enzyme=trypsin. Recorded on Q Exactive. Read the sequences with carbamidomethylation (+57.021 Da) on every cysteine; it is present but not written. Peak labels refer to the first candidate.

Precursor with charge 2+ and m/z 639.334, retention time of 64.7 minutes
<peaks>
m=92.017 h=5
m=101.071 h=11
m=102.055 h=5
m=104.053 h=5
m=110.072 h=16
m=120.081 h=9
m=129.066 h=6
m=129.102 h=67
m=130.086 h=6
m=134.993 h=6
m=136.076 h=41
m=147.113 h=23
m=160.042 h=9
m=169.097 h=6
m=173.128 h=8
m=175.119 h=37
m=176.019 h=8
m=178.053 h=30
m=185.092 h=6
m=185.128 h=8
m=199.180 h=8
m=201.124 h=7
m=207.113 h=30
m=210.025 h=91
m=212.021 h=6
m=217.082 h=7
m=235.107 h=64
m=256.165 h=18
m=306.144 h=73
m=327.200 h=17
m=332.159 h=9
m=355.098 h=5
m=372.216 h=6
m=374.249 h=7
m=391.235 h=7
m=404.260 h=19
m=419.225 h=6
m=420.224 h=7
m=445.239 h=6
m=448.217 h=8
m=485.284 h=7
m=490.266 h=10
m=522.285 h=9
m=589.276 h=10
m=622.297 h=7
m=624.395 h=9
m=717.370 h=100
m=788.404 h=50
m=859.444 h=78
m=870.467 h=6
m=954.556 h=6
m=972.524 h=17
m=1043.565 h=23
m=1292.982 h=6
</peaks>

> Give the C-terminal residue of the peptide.
Lysine (K)

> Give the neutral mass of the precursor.
1276.653 Da = 2 × (m/z − 1.00728).

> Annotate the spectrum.
mz,ion
147.113,y1
717.370,y6
788.404,y7
859.444,y8
972.524,y9
1043.565,y10
522.285,y10^2
235.107,b2
306.144,b3
419.225,b4
490.266,b5
129.102,y1-H2O
130.086,y1-NH3
207.113,a2
391.235,a4
169.097,AP internal
185.128,AL internal
256.165,AAL internal
327.200,AALA internal
102.055,E immonium
104.053,M immonium
136.076,Y immonium

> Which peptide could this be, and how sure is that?
1) YAALAAPMGERK (confidence 99%)

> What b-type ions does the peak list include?
b2, b3, b4 and b5.

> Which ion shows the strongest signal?
The peak at m/z 717.370 is the ion y6, which here means the last 6 residues (PMGERK), charge 1+.

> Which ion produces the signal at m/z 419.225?
m/z 419.225 is identified as b4, representing the first 4 residues (YAAL), charge 1+.